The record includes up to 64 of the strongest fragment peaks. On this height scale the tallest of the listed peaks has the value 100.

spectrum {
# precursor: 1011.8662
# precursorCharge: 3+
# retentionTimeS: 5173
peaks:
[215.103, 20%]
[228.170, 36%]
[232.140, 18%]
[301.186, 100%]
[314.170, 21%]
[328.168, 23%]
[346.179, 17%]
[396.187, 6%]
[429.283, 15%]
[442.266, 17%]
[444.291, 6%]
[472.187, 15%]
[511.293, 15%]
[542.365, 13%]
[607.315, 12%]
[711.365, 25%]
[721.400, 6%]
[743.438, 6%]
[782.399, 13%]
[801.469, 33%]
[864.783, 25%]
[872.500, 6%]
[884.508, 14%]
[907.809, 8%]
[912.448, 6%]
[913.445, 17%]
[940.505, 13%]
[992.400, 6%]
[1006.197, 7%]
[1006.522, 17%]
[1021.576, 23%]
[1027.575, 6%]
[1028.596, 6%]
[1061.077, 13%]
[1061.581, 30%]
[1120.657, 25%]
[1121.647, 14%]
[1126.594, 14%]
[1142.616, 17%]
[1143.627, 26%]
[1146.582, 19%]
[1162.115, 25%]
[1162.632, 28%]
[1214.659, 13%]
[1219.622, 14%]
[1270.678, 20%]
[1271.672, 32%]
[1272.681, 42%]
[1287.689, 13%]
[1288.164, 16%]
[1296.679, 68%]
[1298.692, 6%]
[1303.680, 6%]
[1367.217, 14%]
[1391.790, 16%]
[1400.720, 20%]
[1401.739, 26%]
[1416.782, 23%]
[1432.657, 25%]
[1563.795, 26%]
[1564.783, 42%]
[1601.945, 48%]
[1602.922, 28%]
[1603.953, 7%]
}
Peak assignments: 301.186 is y3; 1296.679 is y25 2+; 1601.945 is y15; 228.170 is VK internal; 801.469 is y15 2+; 1061.581 is y20 2+ isotope; 1401.739 is y27-NH3 2+; 711.365 is b7; 1162.115 is y22 2+; 1432.657 is b14; 1120.657 is y10; 1021.576 is y9; 314.170 is b3; 215.103 is b2; 442.266 is b4; 913.445 is b9; 1391.790 is y13; 1288.164 is y25-NH3 2+; 511.293 is y9 2+; 472.187 is PGN(deam)AM internal; 429.283 is y4; 1219.622 is y23 2+; 1367.217 is b26 2+; 1126.594 is y21 2+; 884.508 is y8; 542.365 is y5; 782.399 is b8; 1061.077 is y20 2+; 940.505 is y27 3+; 1006.197 is precursor-NH3 3+
Candidates, best first:
1) VDVKPGN(deam)AMPFSGMPIGTIVHNVELKPGK, 98%
PTMs: deamidation on N7 | Chemical formula: C136H221N35O39S2 | Mass error: -2.0 ppm | Protein: Large ribosomal subunit protein uL2 (rplB, A1B030) | Protein's organism: Paracoccus denitrificans | Order not shown by the fragments: V1-D2, P5-G6, P10-M14, P15-I16, G17-I19, N22-E24, P27-K29

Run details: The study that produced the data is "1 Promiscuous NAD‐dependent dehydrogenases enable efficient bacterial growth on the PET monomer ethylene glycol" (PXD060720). This one is from Paracoccus denitrificans SD1. Sample conditions: material: cells. Cleavage enzyme: trypsin. Instrument: Orbitrap Exploris 480; fragmentation: HCD.